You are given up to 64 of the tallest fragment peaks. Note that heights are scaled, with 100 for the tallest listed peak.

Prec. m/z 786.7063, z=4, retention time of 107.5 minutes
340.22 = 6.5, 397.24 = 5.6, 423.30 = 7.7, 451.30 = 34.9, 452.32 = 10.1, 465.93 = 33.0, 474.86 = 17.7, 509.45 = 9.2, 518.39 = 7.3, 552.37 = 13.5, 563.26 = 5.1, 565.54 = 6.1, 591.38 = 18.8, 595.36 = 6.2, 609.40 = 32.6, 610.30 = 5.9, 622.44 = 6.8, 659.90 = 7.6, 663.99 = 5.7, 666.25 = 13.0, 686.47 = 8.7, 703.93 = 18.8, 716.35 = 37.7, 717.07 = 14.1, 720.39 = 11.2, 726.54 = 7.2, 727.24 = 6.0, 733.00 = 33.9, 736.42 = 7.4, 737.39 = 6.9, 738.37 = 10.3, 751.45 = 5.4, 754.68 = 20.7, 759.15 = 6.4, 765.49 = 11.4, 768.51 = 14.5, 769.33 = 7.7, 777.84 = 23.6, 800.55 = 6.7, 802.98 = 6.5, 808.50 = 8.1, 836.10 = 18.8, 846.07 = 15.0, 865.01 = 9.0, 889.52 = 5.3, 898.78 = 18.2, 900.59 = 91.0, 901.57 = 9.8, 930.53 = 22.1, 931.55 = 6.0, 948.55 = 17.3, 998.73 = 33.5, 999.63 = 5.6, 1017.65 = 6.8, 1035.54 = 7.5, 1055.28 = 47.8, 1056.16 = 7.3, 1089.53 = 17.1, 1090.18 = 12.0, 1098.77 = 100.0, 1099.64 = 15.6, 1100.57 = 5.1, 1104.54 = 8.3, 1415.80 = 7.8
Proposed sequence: (tmtpro)-EEPPK(tmtpro)ELPAAEPVLSPLEGTK(tmtpro)
Conf.: 99%
Formula: C124[13C]21H238N26[15N]6O43
Calculated monoisotopic mass: 3142.7947 Da
Matched intensity: 59%
Source protein: Polymerase delta-interacting protein 3 (POLDIP3, Q9BY77)
Location: 261-281
Taxon: Homo sapiens
Residues whose order the peaks leave open: E1-E2, P3-K5, P12-V13, P16-L17
Annotation:
340.22 = 6.5 <none>, 397.24 = 5.6 <none>, 423.30 = 7.7 <none>, 451.30 = 34.9 <y1>, 452.32 = 10.1 <y1 isotope>, 465.93 = 33.0 <none>, 474.86 = 17.7 <y6²⁺>, 509.45 = 9.2 <none>, 518.39 = 7.3 <y7²⁺>, 552.37 = 13.5 <y2>, 563.26 = 5.1 <b2>, 565.54 = 6.1 <none>, 591.38 = 18.8 <y3-H2O>, 595.36 = 6.2 <b5²⁺>, 609.40 = 32.6 <y3>, 610.30 = 5.9 <y3 isotope>, 622.44 = 6.8 <none>, 659.90 = 7.6 <b6²⁺>, 663.99 = 5.7 <y10-H2O²⁺>, 666.25 = 13.0 <none>, 686.47 = 8.7 <none>, 703.93 = 18.8 <none>, 716.35 = 37.7 <b7²⁺>, 717.07 = 14.1 <none>, 720.39 = 11.2 <y4-H2O>, 726.54 = 7.2 <none>, 727.24 = 6.0 <none>, 733.00 = 33.9 <none>, 736.42 = 7.4 <none>, 737.39 = 6.9 <none>, 738.37 = 10.3 <y4>, 751.45 = 5.4 <none>, 754.68 = 20.7 <none>, 759.15 = 6.4 <none>, 765.49 = 11.4 <none>, 768.51 = 14.5 <none>, 769.33 = 7.7 <none>, 777.84 = 23.6 <none>, 800.55 = 6.7 <none>, 802.98 = 6.5 <none>, 808.50 = 8.1 <y13²⁺>, 836.10 = 18.8 <b10²⁺>, 846.07 = 15.0 <none>, 865.01 = 9.0 <none>, 889.52 = 5.3 <none>, 898.78 = 18.2 <none>, 900.59 = 91.0 <b11²⁺>, 901.57 = 9.8 <none>, 930.53 = 22.1 <y6-H2O>, 931.55 = 6.0 <none>, 948.55 = 17.3 <y6>, 998.73 = 33.5 <b13²⁺>, 999.63 = 5.6 <none>, 1017.65 = 6.8 <y7-H2O>, 1035.54 = 7.5 <y7>, 1055.28 = 47.8 <b14²⁺>, 1056.16 = 7.3 <none>, 1089.53 = 17.1 <b15-H2O²⁺>, 1090.18 = 12.0 <none>, 1098.77 = 100.0 <b15²⁺>, 1099.64 = 15.6 <none>, 1100.57 = 5.1 <none>, 1104.54 = 8.3 <none>, 1415.80 = 7.8 <none>

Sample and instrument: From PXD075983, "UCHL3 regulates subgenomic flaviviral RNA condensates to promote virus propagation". This one is from Homo sapiens. Conditions of this sample: strain: HEK293; material: streptavidin pulldown of cell lysate; extract: biotinylated proteins (BASU proximity labelling, streptavidin enrichment); mixed conditions: ZIKV sfRNA-BoxB or control RNA motif, Zika virus or mock infection. The proteins were cleaved with trypsin. The fragmentation method was CID, and the measurements were made on Q Exactive HF. MS2 resolution: low (0.5 m/z tolerance).